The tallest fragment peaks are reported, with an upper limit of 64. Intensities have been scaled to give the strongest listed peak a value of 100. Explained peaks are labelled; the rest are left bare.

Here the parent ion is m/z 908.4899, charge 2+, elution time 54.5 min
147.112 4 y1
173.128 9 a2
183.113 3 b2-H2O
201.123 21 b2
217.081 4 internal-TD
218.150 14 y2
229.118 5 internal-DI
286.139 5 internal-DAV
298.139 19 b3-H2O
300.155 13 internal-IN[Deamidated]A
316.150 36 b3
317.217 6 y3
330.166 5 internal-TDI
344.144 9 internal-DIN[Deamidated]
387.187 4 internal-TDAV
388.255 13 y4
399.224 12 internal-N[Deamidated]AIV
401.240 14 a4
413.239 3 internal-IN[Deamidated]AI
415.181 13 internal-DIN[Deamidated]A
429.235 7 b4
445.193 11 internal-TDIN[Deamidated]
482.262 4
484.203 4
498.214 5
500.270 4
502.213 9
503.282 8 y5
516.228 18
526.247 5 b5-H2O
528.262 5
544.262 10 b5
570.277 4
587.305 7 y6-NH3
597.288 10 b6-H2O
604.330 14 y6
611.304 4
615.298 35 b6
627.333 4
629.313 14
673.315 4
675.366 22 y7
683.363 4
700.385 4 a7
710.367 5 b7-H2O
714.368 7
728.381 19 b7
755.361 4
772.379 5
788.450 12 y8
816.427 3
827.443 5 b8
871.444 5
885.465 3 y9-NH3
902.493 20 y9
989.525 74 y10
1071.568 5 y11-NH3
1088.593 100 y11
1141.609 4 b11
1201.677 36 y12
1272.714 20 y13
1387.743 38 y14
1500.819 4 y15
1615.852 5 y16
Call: VTDIN[Deamidated]AIVSNLATDAVAK
ID confidence: secure
Modifications: deamidation on N5
Molecular formula: C78H134N20O29
Monoisotopic mass: 1814.9626 Da
Backbone bonds with an ion: 16 of 17
Protein's organism: Nezara viridula
Neutral mass: 1814.965 Da
Residues whose order the peaks leave open: V1-T2

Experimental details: organism=Nezara viridula. The sample: material: salivary glands; sex and stage: mature female; extract: soluble protein extract, trypsin digest. Digestion was done with trypsin. The data come from Q Exactive Plus.